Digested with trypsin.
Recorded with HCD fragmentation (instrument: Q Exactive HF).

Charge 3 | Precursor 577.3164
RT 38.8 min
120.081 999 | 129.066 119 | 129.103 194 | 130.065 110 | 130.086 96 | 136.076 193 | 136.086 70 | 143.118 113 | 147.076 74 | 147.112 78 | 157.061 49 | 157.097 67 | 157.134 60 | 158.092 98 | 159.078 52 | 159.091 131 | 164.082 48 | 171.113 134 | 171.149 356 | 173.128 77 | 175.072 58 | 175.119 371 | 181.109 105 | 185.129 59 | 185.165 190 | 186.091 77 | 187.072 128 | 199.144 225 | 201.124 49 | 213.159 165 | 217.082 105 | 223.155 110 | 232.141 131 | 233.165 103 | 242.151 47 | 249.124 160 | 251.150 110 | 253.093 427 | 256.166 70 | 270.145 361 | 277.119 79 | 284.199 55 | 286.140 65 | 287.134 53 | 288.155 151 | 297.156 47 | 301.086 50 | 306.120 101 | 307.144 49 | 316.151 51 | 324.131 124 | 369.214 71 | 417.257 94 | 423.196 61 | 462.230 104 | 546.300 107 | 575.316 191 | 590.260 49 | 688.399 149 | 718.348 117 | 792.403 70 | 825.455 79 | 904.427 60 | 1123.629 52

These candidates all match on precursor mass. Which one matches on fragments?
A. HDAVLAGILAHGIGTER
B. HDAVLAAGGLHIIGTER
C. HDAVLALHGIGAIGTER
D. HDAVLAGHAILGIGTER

B: HDAVLAAGGLHIIGTER.

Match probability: 0.99
Assignments: 175.119: y1; 462.230: y4; 575.316: y5; 688.399: y6; 825.455: y7; 1123.629: y11; 253.093: b2; 324.131: b3; 423.196: b4; 792.403: b9; 158.092: y1-NH3; 287.134: y2-NH3; 306.120: b3-H2O; 256.166: int(LAA); 284.199: int(AVL); 286.140: int(DAV)